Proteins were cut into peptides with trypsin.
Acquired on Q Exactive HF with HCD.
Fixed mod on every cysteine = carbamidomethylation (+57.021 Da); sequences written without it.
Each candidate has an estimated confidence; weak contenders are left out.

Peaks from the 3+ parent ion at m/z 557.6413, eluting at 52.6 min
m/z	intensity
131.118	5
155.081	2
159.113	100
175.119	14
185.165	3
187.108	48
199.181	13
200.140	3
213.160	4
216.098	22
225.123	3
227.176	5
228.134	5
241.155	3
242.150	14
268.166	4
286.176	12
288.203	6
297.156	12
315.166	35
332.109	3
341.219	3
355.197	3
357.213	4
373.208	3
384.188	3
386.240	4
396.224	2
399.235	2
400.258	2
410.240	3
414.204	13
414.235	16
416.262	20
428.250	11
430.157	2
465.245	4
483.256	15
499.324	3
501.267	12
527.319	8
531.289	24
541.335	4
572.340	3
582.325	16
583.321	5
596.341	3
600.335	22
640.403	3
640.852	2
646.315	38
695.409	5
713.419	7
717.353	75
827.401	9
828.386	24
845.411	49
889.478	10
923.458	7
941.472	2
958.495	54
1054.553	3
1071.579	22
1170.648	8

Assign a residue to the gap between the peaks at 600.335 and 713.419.
Gap 113.084: leucine or isoleucine (L/I), residue mass 113.084.

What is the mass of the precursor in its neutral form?
1669.902 Da, from (m/z − 1.00728) × 3.

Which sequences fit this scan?
SVVSQVILQADDQLR
Probability correct: 99%

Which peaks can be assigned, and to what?
a2 (159.113), y1 (175.119), int(VI-CO) (185.165), b2 (187.108), int(IL-CO) (199.181), int(QV-CO) (200.140), int(VI) (213.160), int(SQ) (216.098), int(IL) (227.176), int(QV) (228.134), int(LQ) (242.150), b3-H2O (268.166), b3 (286.176), y2 (288.203), int(VSQ-H2O) (297.156), int(VSQ) (315.166), int(QVI) (341.219), b4-H2O (355.197), b4 (373.208), y3-NH3 (399.235), y7-H2O++ (414.204), int(VVSQ) (414.235), y3 (416.262), int(SQVI) (428.250), int(QADD) (430.157), b5-H2O (483.256), b5 (501.267), y4 (531.289), a6 (572.340), b6-H2O (582.325), b6 (600.335), y11-H2O++ (640.852), y5 (646.315), b7-H2O (695.409), b7 (713.419), y6 (717.353), y7-H2O (827.401), y7-NH3 (828.386), y7 (845.411), y8-NH3 (941.472), y8 (958.495), y9-NH3 (1054.553), y9 (1071.579), y10 (1170.648)